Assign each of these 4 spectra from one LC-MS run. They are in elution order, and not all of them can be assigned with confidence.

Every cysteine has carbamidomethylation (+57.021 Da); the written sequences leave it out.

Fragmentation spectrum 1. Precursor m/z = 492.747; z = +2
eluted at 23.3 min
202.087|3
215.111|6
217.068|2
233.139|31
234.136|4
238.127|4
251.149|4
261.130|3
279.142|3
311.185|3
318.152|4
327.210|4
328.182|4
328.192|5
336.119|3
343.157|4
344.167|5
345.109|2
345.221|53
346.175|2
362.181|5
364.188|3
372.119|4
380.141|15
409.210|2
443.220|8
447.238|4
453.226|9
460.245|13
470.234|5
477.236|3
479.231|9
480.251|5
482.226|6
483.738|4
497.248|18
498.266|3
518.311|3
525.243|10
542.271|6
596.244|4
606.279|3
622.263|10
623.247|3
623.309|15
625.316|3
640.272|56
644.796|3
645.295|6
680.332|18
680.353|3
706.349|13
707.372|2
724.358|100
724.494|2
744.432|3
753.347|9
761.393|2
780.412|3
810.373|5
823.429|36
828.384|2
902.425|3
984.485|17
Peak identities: 345.221 is y3 | 460.245 is y4 | 623.309 is y5 | 724.358 is y6 | 261.130 is b2 | 362.181 is b3 | 525.243 is b4 | 640.272 is b5 | 753.347 is b6 | 810.373 is b7 | 215.111 is y2-NH3 | 328.192 is y3-NH3 | 443.220 is y4-NH3 | 606.279 is y5-NH3 | 706.349 is y6-H2O | 344.167 is b3-H2O | 622.263 is b5-H2O | 483.738 is precursor-H2O++ | 984.485 is precursor
Top hit: IM[Oxidation]TYDLGR - confident
Intensity explained: 56%; Order taken from the database: I1-M2

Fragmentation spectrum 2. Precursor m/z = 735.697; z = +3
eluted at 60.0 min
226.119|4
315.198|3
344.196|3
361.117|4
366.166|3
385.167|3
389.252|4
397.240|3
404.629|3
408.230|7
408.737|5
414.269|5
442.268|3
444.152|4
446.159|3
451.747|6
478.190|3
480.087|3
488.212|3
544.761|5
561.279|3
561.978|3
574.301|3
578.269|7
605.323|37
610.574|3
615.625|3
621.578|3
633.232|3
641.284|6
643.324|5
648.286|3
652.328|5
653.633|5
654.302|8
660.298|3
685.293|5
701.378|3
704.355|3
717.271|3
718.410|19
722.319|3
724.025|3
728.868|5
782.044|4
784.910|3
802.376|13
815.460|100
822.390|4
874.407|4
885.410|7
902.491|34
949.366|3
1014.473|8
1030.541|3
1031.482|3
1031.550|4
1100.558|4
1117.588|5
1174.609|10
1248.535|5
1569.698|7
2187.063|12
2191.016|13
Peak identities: 389.252 is y3 | 605.323 is y5 | 718.410 is y6 | 815.460 is y7 | 408.230 is y7++ | 902.491 is y8 | 451.747 is y8++ | 1030.541 is y9 | 1117.588 is y10 | 1174.609 is y11 | 442.268 is b5 | 802.376 is b8 | 1031.482 is b10 | 701.378 is y6-NH3 | 1100.558 is y10-NH3 | 643.324 is y12-NH3++ | 728.868 is y14-H2O++ | 226.119 is b3-H2O | 885.410 is b9-H2O | 1014.473 is b10-NH3 | 414.269 is a5 | 361.117 is internal-CEA
Top hit: VGSVVCEATQGSQSPLSETLR - confident
Intensity explained: 62%; Order taken from the database: V1-V5, C6-A8, T9-Q10, S17-E18, T19-R21

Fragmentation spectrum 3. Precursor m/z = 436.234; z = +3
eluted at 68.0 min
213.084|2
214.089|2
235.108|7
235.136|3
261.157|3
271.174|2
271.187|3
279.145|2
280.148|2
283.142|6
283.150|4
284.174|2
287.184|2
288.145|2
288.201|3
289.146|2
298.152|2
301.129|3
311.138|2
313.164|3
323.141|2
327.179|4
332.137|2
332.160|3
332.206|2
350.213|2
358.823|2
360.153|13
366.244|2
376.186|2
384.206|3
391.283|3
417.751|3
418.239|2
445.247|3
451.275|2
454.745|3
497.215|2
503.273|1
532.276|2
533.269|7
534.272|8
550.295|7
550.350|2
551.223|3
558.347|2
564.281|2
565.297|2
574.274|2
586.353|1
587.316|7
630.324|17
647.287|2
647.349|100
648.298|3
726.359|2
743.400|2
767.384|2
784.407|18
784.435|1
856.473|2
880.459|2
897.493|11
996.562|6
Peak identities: 288.201 is y2 | 550.295 is y4 | 647.349 is y5 | 784.407 is y6 | 897.493 is y7 | 996.562 is y8 | 311.138 is b2 | 271.174 is y2-NH3 | 418.239 is y3-NH3 | 533.269 is y4-NH3 | 630.324 is y5-NH3 | 767.384 is y6-NH3 | 880.459 is y7-NH3 | 283.142 is a2 | 213.084 is internal-PD | 261.157 is internal-FL | 360.153 is internal-PDF | 376.186 is internal-DFL | 497.215 is internal-HPDF
Top hit: FYVLHPDFLR - confident
Intensity explained: 63%; Order taken from the database: F1-Y2, D7-F8, L9-R10

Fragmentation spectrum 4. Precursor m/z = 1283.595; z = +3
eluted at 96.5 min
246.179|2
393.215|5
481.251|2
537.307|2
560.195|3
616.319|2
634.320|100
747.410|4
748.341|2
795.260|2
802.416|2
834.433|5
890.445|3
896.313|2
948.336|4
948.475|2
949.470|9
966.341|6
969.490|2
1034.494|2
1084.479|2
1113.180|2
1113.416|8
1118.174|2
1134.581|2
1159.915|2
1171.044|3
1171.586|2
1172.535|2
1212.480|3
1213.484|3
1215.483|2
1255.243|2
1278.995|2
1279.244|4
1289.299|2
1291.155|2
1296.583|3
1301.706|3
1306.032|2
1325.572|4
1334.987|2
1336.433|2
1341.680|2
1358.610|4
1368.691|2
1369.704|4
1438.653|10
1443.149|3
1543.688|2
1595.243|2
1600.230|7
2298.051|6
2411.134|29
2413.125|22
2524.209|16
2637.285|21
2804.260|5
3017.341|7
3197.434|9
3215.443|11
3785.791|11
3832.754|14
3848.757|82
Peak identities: 246.179 is y2 | 2411.134 is y22 | 2524.209 is y23 | 2637.285 is y24 | 1368.691 is y25++ | 560.195 is b6 | 966.341 is b10 | 1113.416 is b11 | 1212.480 is b12 | 1325.572 is b13 | 1438.653 is b14 | 948.336 is b10-H2O | 3848.757 is precursor | 1213.484 is b12 M+1
Top hit: GSDNDASM[Oxidation]TAFVLIAMQEASSLCEQSVNSLPDSMVK - tentative

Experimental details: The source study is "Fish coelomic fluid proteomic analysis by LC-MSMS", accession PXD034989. Digestion of the proteins employed trypsin. The spectra were recorded on timsTOF Pro.